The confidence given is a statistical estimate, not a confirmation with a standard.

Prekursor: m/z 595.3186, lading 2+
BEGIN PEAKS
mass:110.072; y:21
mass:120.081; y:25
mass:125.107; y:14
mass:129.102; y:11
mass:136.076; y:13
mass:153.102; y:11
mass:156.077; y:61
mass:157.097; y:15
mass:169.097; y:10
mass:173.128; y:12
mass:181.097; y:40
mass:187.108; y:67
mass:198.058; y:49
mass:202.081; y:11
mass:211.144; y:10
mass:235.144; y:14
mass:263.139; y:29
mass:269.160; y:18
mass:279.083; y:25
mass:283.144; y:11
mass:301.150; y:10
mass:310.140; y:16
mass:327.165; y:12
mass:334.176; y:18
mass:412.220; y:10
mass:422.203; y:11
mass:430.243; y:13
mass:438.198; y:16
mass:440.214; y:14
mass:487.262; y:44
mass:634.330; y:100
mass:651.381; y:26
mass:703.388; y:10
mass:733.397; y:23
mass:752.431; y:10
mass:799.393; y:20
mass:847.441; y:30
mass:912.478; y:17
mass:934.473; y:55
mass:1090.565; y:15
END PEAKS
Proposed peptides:
  VGVSNVFGPGTR | confident
PTMs: none
Molecular formula: C52H84N16O16
Monoisotopic mass: 1188.6251 Da
Explained intensity: 38%
Source protein: Methylmalonyl-CoA mutase, mitochondrial (MMUT, P22033)
Location: 716-727
Organism: Homo sapiens
Measured neutral mass: 1188.623 Da
Residues whose order the peaks leave open: P9-R12
Labelled peaks: 430.243 is y4, 487.262 is y5 +G, 634.330 is y6 +F, 733.397 is y7 +V, 847.441 is y8 +N, 934.473 is y9 +S, 1090.565 is y11 +GV, 157.097 is b2 +VG, 440.214 is b5-NH3, 129.102 is a2, 301.150 is VSN internal, 120.081 is imm(F)

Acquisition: Sample source (organism): Homo sapiens. Sample conditions: method: Q Exactive, LC-MS/MS. The method of fragmentation was HCD.